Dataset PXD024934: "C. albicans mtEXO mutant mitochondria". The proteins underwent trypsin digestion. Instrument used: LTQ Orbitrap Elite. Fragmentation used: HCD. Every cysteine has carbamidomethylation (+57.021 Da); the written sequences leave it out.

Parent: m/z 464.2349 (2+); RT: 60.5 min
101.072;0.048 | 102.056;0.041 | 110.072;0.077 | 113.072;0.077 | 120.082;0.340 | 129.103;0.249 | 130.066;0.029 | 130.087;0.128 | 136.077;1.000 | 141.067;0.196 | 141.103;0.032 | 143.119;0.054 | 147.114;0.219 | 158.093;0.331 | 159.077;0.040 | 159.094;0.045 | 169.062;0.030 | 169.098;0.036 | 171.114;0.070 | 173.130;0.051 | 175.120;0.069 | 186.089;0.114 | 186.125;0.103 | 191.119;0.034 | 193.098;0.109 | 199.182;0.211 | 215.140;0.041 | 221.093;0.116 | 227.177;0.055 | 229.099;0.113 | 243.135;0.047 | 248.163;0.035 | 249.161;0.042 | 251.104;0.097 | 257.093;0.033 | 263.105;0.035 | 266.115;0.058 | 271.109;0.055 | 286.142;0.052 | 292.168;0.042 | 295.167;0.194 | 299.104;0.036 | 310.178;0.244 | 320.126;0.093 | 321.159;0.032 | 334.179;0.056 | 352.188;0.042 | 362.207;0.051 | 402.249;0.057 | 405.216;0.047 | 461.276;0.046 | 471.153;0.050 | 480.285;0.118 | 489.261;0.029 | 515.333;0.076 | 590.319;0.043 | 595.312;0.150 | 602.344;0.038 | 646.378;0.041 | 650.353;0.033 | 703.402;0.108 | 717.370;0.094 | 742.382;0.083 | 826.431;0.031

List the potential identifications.
NAFDGIYK
Reliability: 99%

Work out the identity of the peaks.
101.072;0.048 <none> | 102.056;0.041 <none> | 110.072;0.077 <none> | 113.072;0.077 <none> | 120.082;0.340 <imm F> | 129.103;0.249 <y1-H2O> | 130.066;0.029 <none> | 130.087;0.128 <y1-NH3> | 136.077;1.000 <imm Y> | 141.067;0.196 <none> | 141.103;0.032 <none> | 143.119;0.054 <internal GI-CO> | 147.114;0.219 <y1> | 158.093;0.331 <a2> | 159.077;0.040 <none> | 159.094;0.045 <none> | 169.062;0.030 <b2-NH3> | 169.098;0.036 <none> | 171.114;0.070 <internal GI> | 173.130;0.051 <none> | 175.120;0.069 <none> | 186.089;0.114 <b2> | 186.125;0.103 <none> | 191.119;0.034 <none> | 193.098;0.109 <none> | 199.182;0.211 <none> | 215.140;0.041 <none> | 221.093;0.116 <none> | 227.177;0.055 <none> | 229.099;0.113 <none> | 243.135;0.047 <none> | 248.163;0.035 <none> | 249.161;0.042 <none> | 251.104;0.097 <none> | 257.093;0.033 <none> | 263.105;0.035 <internal FD> | 266.115;0.058 <none> | 271.109;0.055 <none> | 286.142;0.052 <internal DGI> | 292.168;0.042 <y2-H2O> | 295.167;0.194 <none> | 299.104;0.036 <none> | 310.178;0.244 <y2> | 320.126;0.093 <internal FDG> | 321.159;0.032 <none> | 334.179;0.056 <internal GIY> | 352.188;0.042 <none> | 362.207;0.051 <none> | 402.249;0.057 <none> | 405.216;0.047 <none> | 461.276;0.046 <none> | 471.153;0.050 <none> | 480.285;0.118 <y4> | 489.261;0.029 <none> | 515.333;0.076 <none> | 590.319;0.043 <none> | 595.312;0.150 <y5> | 602.344;0.038 <none> | 646.378;0.041 <none> | 650.353;0.033 <none> | 703.402;0.108 <none> | 717.370;0.094 <none> | 742.382;0.083 <y6> | 826.431;0.031 <none>

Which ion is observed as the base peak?
The ion imm Y gives the peak at m/z 136.077; it corresponds to the immonium ion of tyrosine.